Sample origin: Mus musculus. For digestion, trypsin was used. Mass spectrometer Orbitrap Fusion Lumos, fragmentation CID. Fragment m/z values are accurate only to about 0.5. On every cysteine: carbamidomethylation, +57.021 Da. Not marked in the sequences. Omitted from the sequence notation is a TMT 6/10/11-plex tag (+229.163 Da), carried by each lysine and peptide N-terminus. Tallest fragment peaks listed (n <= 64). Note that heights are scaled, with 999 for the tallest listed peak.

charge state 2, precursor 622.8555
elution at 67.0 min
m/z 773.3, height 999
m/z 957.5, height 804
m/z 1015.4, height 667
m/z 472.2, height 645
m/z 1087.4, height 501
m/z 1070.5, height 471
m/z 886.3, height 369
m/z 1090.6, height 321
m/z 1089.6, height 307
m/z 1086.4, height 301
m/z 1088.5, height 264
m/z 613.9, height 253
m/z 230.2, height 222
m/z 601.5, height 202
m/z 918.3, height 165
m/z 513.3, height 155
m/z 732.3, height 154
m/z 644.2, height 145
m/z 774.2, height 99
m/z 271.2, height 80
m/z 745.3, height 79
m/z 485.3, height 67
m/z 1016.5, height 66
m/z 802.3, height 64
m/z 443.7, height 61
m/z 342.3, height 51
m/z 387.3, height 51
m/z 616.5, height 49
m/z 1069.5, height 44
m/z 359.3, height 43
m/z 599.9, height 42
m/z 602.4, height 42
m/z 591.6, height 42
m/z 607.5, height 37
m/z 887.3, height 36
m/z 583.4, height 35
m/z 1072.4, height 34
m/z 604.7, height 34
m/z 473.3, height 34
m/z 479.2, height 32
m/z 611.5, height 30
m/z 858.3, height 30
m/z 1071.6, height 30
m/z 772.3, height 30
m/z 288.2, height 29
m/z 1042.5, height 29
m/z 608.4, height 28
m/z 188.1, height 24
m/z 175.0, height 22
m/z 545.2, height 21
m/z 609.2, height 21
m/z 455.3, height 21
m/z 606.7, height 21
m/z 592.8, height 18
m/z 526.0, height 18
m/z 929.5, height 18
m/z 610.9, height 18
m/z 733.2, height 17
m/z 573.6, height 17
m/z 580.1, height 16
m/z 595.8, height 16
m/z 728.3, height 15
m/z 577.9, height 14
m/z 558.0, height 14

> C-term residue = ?
R = arginine.

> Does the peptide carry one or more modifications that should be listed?
No, nothing to report.

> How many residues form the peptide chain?
It has 8 residues.

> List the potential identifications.
1) PWMEIALR, probability 99%

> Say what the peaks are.
175.0 = y1 | 288.2 = y2 | 455.3 = y4-17 | 472.2 = y4 | 473.3 = y4 iso1 | 485.3 = a2 | 513.3 = b2 | 583.4 = y5-18 | 601.5 = y5 | 602.4 = y5 iso1 | 613.9 = parent-18^2 | 644.2 = b3 | 732.3 = y6 | 733.2 = y6 iso1 | 745.3 = a4 | 773.3 = b4 | 774.2 = b4 iso1 | 886.3 = b5 | 887.3 = b5 iso1 | 918.3 = y7 | 957.5 = b6 | 1042.5 = a7 | 1070.5 = b7 | 1071.6 = b7 iso1